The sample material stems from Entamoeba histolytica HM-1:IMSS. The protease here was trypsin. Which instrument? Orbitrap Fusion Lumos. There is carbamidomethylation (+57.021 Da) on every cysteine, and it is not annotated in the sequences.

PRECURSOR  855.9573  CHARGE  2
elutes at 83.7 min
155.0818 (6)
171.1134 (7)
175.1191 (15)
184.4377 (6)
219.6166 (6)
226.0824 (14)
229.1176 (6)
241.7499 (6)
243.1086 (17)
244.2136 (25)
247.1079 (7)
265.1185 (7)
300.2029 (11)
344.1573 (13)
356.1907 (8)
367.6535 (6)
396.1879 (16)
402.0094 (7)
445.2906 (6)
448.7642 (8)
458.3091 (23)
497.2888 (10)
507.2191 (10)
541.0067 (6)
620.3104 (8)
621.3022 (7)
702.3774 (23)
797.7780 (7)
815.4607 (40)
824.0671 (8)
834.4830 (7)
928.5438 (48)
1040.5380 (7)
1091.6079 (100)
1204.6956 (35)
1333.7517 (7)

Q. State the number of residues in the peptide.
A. 14 residues in total.

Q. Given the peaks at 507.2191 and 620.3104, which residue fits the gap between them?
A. That is a gap of 113.0913, so it matches leucine or isoleucine (L/I) (residue mass 113.0841).

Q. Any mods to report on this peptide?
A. No, nothing to report.

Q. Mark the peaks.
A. y(1) at 175.1191, y(4) at 458.3091, y(6) at 702.3774, y(7) at 815.4607, y(8) at 928.5438, y(9) at 1091.6079, y(10) at 1204.6956, b(2) at 265.1185, b(4) at 507.2191, b(5) at 620.3104, b(2)-H2O at 247.1079, internal LG at 171.1134, internal DL at 229.1176, internal NQ at 243.1086, internal TNQ at 344.1573, internal NQL at 356.1907

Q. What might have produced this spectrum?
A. YTNQLYLIEDLGLR, probability 99%

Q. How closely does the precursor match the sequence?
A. A theoretical m/z of 855.9567 puts the error at +0.7 ppm.

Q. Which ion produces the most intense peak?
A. Peak m/z 1091.6079 -> y(9): the last 9 residues (YLIEDLGLR), charge 1+.

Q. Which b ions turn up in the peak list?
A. b2, b4 and b5.